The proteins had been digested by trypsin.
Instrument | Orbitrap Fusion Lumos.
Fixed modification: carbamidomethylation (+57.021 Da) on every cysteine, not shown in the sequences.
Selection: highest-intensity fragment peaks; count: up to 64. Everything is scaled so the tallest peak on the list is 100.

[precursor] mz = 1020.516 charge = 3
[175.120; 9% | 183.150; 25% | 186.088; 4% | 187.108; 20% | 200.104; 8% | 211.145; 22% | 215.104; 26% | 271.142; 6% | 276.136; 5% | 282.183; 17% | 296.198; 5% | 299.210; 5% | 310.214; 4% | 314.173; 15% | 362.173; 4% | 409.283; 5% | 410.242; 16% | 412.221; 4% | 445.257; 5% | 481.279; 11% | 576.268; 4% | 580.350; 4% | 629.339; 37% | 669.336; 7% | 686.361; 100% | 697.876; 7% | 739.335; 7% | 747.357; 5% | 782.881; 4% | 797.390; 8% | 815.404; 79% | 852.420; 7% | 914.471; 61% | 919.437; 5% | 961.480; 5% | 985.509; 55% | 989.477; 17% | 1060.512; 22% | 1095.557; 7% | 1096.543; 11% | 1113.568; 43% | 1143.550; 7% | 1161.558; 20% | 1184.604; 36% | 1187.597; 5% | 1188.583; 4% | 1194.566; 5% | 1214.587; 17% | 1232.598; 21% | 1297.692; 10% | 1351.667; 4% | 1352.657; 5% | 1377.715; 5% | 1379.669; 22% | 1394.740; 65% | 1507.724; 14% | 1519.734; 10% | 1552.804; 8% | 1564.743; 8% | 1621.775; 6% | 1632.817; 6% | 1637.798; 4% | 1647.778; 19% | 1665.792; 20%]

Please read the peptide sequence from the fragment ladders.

Precursor m/z 1020.516, charge 3+, neutral mass 3058.526 Da.

Start at 19.018 (water plus a proton) and follow the y series from the C-terminus:
y1 175.120: +156.102 = R
y(n) 445.257: +270.137 = a gap that fits N + R (order open)
y(n) 629.339: +184.082 = a gap that fits P + S (order open)
y(n) 686.361: +57.022 = G
y(n) 815.404: +129.043 = E
y(n) 914.471: +99.067 = V
y(n) 985.509: +71.038 = A
y(n) 1113.568: +128.059 = Q
y(n) 1184.604: +71.036 = A
y(n) 1297.692: +113.088 = L/I
y(n) 1394.740: +97.048 = P
y(n) 1552.804: +158.064 = a gap that fits A + S, or G + T (order open)
Difference between MH+ and the last y ion: 1506.73 = a gap (residues unknown)

Beginning at a proton (1.007), read the b ions from the N-terminus:
b2 215.104: +214.097 = a gap that fits D + V (order open)
b3 314.173: +99.069 = V
b5 576.268: +262.095 = a gap that fits D + F, or M + M (order open)
b6 739.335: +163.067 = Y
b7 852.420: +113.085 = L/I
b8 989.477: +137.057 = H
b9 1060.512: +71.035 = A
b10 1161.558: +101.046 = T
b11 1232.598: +71.040 = A
b12 1379.669: +147.071 = F
b13 1507.724: +128.055 = Q
b14 1564.743: +57.019 = G
b15 1665.792: +101.049 = T

Partial sequence: (214.097 Da)V(262.095 Da)YLHATAFQGTPLAQAVEG(184.082 Da)(270.137 Da)R. L stands for leucine or isoleucine, which have the same mass.

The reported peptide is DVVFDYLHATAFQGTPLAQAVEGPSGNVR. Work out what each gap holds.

214.097 Da is DV, whose residues add up to 214.095.
262.095 Da is FD, whose residues add up to 262.095.
184.082 Da is PS, whose residues add up to 184.085.
270.137 Da is GNV, whose residues add up to 270.133.
Calculated mass 3058.515 Da; observed 3058.526 Da.

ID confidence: very high
Marked peaks: 175.120 -> y1+; 445.257 -> y4+; 629.339 -> y6+; 686.361 -> y7+; 815.404 -> y8+; 914.471 -> y9+; 985.509 -> y10+; 1113.568 -> y11+; 1184.604 -> y12+; 1297.692 -> y13+; 1394.740 -> y14+; 697.876 -> y14++; 1552.804 -> y16+; 215.104 -> b2+; 314.173 -> b3+; 576.268 -> b5+; 739.335 -> b6+; 852.420 -> b7+; 989.477 -> b8+; 1060.512 -> b9+; 1161.558 -> b10+; 1232.598 -> b11+; 1379.669 -> b12+; 1507.724 -> b13+; 1564.743 -> b14+; 782.881 -> b14++; 1665.792 -> b15+; 1187.597 -> b22++; 669.336 -> y7-NH3+; 797.390 -> y8-H2O+; 1095.557 -> y11-H2O+; 1096.543 -> y11-NH3+; 1377.715 -> y14-NH3+; 1143.550 -> b10-H2O+; 1214.587 -> b11-H2O+; 1647.778 -> b15-H2O+; 187.108 -> a2+; 961.480 -> a8+; 1351.667 -> a12+; 1637.798 -> a15+; 186.088 -> int. QG; 200.104 -> int. AQ; 271.142 -> int. AQA; 276.136 -> int. FQ; 282.183 -> int. PLA; 362.173 -> int. VFD; 410.242 -> int. PLAQ; 481.279 -> int. PLAQA; 580.350 -> int. PLAQAV
Probable second peptide in the scan: LPVVIGGLLDVDCSEDVIK (2+), giving 211.145 -> b2+; 310.214 -> b3+; 409.283 -> b4+; 1519.734 -> y14+; 1632.817 -> y15+